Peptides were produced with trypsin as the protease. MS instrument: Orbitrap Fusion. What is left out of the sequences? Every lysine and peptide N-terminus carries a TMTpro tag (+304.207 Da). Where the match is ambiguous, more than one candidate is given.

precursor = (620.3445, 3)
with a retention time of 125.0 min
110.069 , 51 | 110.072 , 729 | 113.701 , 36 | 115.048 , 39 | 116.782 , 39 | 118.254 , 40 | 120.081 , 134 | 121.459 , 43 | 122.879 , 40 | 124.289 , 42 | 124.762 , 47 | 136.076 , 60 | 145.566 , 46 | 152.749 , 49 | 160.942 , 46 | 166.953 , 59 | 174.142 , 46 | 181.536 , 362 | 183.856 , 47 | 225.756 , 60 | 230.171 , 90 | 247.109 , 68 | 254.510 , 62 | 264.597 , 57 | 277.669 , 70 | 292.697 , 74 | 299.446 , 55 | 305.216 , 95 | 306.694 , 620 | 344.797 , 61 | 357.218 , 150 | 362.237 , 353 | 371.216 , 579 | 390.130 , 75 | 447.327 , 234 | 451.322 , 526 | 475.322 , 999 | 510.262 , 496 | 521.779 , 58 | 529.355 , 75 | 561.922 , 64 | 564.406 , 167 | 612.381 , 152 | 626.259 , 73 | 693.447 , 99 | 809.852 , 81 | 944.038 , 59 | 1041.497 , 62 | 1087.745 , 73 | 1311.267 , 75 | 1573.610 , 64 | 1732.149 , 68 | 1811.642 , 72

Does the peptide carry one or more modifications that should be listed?
No.

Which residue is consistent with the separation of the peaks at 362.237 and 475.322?
The gap comes to 113.085. The residue that fits is leucine or isoleucine (L/I), residue mass 113.084.

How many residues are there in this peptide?
Residue count: 10.

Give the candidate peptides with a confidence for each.
GIHEYDFEIK (99%)

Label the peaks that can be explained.
451.322	y1
564.406	y2
693.447	y3
362.237	b1
475.322	b2
612.381	b3
306.694	b3++
371.216	b4++
510.262	b6++
447.327	a2
110.072	imm(H)
120.081	imm(F)
136.076	imm(Y)
305.216	intact tag

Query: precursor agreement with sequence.
Since the calculated m/z is 620.3447, the error works out to -0.3 ppm.

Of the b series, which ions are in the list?
b1, b2, b3, b4 and b6.

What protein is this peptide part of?
Guanine nucleotide-binding protein subunit alpha-13 (Gna13, P27601), residues 205 to 214.

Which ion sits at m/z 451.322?
Assignment for m/z 451.322: y1, i.e. the last residue (K), charge 1+.